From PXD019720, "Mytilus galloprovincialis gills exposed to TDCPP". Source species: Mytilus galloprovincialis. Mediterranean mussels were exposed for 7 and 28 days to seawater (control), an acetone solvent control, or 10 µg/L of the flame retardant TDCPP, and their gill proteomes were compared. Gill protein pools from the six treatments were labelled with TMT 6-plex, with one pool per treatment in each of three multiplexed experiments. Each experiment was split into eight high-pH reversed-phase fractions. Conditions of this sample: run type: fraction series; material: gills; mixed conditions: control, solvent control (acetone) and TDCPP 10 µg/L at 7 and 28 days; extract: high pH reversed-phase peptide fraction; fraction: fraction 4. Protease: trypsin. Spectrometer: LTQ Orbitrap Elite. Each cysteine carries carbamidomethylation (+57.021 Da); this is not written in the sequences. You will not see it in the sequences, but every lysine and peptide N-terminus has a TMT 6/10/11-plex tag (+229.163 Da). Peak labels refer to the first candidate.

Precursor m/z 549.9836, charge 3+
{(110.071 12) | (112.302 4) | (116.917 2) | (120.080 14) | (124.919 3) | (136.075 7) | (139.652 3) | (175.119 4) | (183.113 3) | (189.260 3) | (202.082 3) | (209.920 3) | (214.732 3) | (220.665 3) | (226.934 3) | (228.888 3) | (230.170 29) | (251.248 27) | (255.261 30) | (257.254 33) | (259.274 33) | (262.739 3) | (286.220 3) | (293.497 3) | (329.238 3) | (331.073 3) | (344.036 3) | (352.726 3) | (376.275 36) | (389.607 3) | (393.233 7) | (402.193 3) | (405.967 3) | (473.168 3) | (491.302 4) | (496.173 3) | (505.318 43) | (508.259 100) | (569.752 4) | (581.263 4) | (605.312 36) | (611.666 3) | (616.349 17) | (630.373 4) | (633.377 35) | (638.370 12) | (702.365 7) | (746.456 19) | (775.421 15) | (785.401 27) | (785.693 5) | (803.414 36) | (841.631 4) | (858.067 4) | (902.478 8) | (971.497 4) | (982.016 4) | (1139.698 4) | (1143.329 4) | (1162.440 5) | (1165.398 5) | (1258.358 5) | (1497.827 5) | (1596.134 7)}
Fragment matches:
ion	m/z
y(1) +K	376.275
y(2) +E	505.318
y(3) +Q	633.377
y(4) +L	746.456
b(1) +Y	393.233
b(2) +D	508.259
b(3) +P	605.312
b(4) +P	702.365
b(5) +T	803.414
b(6) +V	902.478
y(3)-NH3	616.349
b(5)-H2O	785.401
a(5)	775.421
immonium Y	136.075
intact tag	230.170
Shortlist:
1) YDPPTVLQEK	confident, 99%
PTMs: only the fixed ones
Chemical formula: C70[13C]8H124N14[15N]2O22
Precursor error: +0.3 ppm
Share of listed intensity explained: 57%
Cleavages seen: 9 of 9
Precursor neutral mass: 1646.929 Da